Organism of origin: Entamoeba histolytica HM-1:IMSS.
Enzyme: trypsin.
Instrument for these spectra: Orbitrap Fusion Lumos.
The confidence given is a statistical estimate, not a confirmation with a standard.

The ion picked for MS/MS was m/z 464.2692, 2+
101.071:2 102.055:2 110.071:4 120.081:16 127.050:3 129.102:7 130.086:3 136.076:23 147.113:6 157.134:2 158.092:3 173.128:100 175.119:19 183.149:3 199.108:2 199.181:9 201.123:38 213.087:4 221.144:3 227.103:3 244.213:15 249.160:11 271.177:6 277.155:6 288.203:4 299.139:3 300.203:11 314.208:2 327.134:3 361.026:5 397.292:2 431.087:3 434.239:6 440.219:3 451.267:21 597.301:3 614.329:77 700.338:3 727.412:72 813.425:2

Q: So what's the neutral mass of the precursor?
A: Result 926.524 Da; calc: (m/z − 1.00728) × 2.

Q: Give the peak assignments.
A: y_1 (175.119); y_2 (288.203); y_3 (451.267); y_4 (614.329); y_5 (727.412); b_2 (201.123); b_3 (314.208); y_1-NH3 (158.092); y_2-NH3 (271.177); y_3-NH3 (434.239); y_4-NH3 (597.301); a_2 (173.128); int IY-CO (249.160); int IY (277.155); int YY-CO (299.139); int YY (327.134); int IYY (440.219); Imm-Y (136.076)

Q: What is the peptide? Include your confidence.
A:
- SLIYYLR: secure, 99%

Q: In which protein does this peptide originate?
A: MIF4G domain-containing protein (EHI_063040, C4M8H1), residues 481 to 487; the same sequence is also encoded elsewhere (other genes: 1).

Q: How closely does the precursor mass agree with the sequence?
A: With a calculated m/z of 464.2686, the error comes to +1.4 ppm.

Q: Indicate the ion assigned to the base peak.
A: The ion a_2 gives the peak at m/z 173.128; it corresponds to the first 2 residues (SL), charge 1+, minus CO.